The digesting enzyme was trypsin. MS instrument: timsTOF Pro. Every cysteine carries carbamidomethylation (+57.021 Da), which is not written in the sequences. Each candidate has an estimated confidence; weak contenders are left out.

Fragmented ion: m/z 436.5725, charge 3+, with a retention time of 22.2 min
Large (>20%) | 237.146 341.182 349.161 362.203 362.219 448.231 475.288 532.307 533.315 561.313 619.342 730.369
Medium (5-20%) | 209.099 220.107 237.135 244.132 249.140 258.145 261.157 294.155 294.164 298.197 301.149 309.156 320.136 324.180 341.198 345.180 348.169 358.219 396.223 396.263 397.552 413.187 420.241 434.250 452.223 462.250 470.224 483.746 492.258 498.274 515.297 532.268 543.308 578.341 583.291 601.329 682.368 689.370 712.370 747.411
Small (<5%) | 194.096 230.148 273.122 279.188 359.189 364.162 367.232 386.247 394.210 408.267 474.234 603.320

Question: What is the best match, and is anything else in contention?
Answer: VHGPGLQSGITNK
Probability: 0.99
Other contenders: none

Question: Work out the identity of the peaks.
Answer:
261.16 y2
362.20 y3
475.29 y4
532.31 y5
619.34 y6
747.41 y7
237.14 b2
294.16 b3
448.23 b5
561.31 b6
689.37 b7
244.13 y2-17
345.18 y3-17
258.15 y5-17^2
601.33 y6-18
730.37 y7-17
543.31 b6-18
273.12 internal QSG
349.16 internal HGPG
396.22 internal PGLQ